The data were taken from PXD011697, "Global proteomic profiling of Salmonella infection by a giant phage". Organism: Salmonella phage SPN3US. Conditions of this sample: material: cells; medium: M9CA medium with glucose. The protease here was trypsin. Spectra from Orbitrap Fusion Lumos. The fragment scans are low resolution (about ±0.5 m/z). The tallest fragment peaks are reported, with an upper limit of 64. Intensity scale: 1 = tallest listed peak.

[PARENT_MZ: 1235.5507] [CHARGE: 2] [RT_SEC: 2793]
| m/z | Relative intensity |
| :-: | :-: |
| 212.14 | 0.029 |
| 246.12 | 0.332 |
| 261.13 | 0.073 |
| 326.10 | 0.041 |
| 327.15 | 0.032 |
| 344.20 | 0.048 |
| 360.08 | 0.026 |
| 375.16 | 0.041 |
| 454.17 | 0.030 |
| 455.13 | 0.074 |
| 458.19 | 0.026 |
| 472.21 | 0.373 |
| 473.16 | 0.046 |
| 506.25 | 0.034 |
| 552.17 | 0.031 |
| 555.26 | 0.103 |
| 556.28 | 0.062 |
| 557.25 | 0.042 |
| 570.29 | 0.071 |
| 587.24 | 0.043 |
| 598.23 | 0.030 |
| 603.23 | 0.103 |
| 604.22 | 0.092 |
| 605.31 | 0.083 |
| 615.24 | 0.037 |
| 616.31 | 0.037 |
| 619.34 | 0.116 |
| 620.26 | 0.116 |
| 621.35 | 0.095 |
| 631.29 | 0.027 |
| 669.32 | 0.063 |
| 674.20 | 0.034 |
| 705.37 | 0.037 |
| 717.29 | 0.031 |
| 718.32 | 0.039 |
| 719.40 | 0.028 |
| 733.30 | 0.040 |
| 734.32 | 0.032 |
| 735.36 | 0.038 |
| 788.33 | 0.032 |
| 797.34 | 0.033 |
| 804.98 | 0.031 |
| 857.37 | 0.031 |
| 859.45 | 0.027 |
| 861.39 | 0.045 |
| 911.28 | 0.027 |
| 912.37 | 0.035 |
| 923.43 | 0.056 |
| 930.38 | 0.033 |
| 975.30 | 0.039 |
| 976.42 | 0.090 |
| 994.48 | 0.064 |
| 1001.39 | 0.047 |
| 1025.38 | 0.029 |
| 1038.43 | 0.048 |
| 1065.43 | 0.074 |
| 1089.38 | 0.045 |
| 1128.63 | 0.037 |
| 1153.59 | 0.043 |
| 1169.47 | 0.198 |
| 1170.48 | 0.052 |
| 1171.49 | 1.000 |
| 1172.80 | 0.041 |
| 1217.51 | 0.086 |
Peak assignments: 375.16 [y3], 472.21 [y4], 587.24 [y5], 674.20 [y6], 788.33 [y7], 1038.43 [y9], 570.29 [b5], 733.30 [b6], 861.39 [b7], 603.23 [b10²⁺], 454.17 [y4-H2O], 455.13 [y4-NH3], 552.17 [b5-H2O], 705.37 [a6], 473.16 [y4 iso1]
Top candidate: LM[Oxidation]ATHYQQTNLDSYNSDPNNK
Match confidence: 99%
Molecular formula: C103H156N30O39S
Calculated monoisotopic mass: 2469.0867 Da
Explained intensity: 21%
Cleavages seen: 10 of 20
Residues whose order the peaks leave open: L1-H5, Q8-N10, L11-D12, S13-Y14, N19-K21